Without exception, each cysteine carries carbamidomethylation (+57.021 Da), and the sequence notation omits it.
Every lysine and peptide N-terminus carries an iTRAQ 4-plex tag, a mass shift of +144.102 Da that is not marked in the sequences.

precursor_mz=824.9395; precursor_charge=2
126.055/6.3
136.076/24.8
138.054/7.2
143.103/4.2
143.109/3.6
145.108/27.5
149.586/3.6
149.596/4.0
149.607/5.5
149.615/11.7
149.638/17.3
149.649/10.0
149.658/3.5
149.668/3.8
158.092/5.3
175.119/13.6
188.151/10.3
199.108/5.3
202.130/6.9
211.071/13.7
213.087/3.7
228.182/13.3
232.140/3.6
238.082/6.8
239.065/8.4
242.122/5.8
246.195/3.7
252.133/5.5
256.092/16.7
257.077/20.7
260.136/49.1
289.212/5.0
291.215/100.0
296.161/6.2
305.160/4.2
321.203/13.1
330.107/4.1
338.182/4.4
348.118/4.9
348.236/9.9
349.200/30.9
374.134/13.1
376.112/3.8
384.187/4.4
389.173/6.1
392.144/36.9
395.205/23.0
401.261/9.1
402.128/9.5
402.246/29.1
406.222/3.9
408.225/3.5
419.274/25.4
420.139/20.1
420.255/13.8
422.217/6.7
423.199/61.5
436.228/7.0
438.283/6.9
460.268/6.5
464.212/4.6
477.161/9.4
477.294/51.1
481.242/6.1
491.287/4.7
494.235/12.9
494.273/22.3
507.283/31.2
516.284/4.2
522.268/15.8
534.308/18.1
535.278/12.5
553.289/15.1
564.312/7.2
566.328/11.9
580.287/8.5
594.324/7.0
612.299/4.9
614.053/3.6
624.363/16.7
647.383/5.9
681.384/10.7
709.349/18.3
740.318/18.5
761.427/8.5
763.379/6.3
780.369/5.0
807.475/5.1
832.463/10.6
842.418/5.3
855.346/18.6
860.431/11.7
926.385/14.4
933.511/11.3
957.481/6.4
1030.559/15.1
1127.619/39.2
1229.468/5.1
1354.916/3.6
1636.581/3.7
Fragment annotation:
imm Y 136.076
cleaved tag 145.108
a1 232.140
b1 260.136
y1 291.215
PPT internal 296.161
PTAN internal 384.187
a2 395.205
y2-H2O 401.261
y2-NH3 402.246
y6-NH3^2 408.225
y2 419.274
b2 423.199
PPTAN internal 481.242
a3 494.273
y3-H2O 516.284
b3 522.268
y9^2 564.312
PPTANL internal 594.324
PTANLD internal 612.299
y4 647.383
y5 761.427
y6 832.463
y7 933.511
y8 1030.559
y9 1127.619
Best candidate: DYVPPTANLDQK [firm, 99%]
PTMs: only the fixed ones
Bond coverage: 10 of 11
Neutral mass: 1647.864 Da
Residues the ladder does not order: L9-D10

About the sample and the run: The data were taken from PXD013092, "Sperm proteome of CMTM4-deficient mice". The sample was prepared from Mus musculus. The sample: material: sperm; itraq mix: Cmtm4 knockout and wild type. The protease used was trypsin. Mass spectrometer used: Q Exactive.